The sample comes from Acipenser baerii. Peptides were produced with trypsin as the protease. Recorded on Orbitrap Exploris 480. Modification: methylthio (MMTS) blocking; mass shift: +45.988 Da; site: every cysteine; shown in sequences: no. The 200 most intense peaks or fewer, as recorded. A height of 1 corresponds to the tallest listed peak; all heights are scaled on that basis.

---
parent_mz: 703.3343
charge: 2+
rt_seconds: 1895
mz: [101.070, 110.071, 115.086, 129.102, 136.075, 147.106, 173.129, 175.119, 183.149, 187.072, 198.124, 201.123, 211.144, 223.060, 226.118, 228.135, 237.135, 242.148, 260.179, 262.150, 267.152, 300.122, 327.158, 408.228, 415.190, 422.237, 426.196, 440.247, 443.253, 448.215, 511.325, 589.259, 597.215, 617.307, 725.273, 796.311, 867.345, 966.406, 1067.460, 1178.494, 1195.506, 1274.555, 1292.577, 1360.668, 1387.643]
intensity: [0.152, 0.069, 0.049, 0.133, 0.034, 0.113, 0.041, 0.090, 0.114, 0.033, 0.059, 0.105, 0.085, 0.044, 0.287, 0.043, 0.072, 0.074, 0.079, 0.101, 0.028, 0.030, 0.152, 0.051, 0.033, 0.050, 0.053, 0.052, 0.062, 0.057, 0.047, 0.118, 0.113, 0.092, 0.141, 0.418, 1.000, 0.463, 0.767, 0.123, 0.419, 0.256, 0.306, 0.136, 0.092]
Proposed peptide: LPQTVAAQCGESR
Confidence: 99%
Mods: only the fixed ones
Molecular formula: C56H96N18O20S2
Bonds covered: 11 of 12
Cleavage: one end was not made by the enzyme
Interpreted peaks:
y1 175.12
y2 262.15
y4 448.22
y5 597.22
y6 725.27
y7 796.31
y8 867.35
y9 966.41
y10 1067.46
y11 1195.51
y12 1292.58
b2 211.14
b4 440.25
y11-NH3 1178.49
y11-H2O^2+ 589.26
y12-H2O 1274.56
b4-H2O 422.24
a2 183.15
internal-TV-CO 173.13
internal-GE 187.07
internal-PQ-CO 198.12
internal-TV 201.12
internal-PQ 226.12
internal-VAA 242.15
imm Q 101.07